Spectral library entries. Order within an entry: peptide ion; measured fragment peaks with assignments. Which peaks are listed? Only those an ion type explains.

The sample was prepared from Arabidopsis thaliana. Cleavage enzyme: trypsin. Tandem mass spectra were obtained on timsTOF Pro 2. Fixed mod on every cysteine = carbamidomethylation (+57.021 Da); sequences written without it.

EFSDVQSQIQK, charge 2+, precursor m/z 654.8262
249.1240	21 (a2)
277.1190	10 (b2)
346.1390	29 (b3-H2O)
449.2000	16 (FSDV internal)
461.1620	26 (b4-H2O)
479.1780	26 (b4)
508.2620	12 (y9-NH3++)
560.2380	12 (b5-H2O)
585.3240	23 (y5-H2O)
603.3470	33 (y5)
646.3110	13 (parent-NH3++)
646.8180	17 (parent-NH3++ isotope)
713.3820	8 (y6-H2O)
714.3750	12 (y6-NH3)
731.4030	100 (y6)
775.3240	21 (b7-H2O)
830.4730	31 (y7)
945.4940	11 (y8)
1016.4800	14 (b9-H2O)
1017.4570	9 (b9-NH3)
1032.5291	98 (y9)
1034.4709	9 (b9)
Estimated confidence: 99%

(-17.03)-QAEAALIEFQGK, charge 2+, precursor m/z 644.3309
312.1220	18 (b3)
315.1720	10 (y3-NH3)
332.1920	12 (y3)
365.1500	14 (b4-H2O)
383.1570	58 (b4)
390.2030	5 (IEF internal)
454.1950	34 (b5)
479.2640	28 (y4)
503.2890	14 (LIEF internal)
567.2690	18 (b6)
590.2880	5 (y5-H2O)
608.2970	35 (y5)
704.3650	5 (y6-NH3)
721.3850	68 (y6)
834.4710	100 (y7)
887.4920	7 (y8-H2O)
905.5090	21 (y8)
976.5350	1 (y9)
Estimated confidence: 99%

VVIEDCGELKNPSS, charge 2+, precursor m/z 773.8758
404.1780	87 (y4)
441.2640	23 (b4)
532.2700	67 (y5)
572.2930	65 (b10++)
665.7900	22 (y12-H2O++)
716.3400	40 (b6)
764.8750	25 (parent-H2O++)
991.4590	22 (y9)
1106.4709	36 (y10)
1235.5081	100 (y11)
1257.6180	57 (b11)
Estimated confidence: 99%

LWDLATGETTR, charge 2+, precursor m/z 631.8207
300.1750	7 (b2)
377.2150	5 (y3)
415.2030	52 (b3)
486.2370	5 (WDLA internal)
528.2830	7 (b4)
563.2740	46 (y5)
575.2800	8 (y10++)
599.3250	12 (b5)
622.8200	13 (parent-H2O++)
664.3260	44 (y6)
735.3610	100 (y7)
848.4430	13 (y8)
963.4710	96 (y9)
Estimated confidence: 99%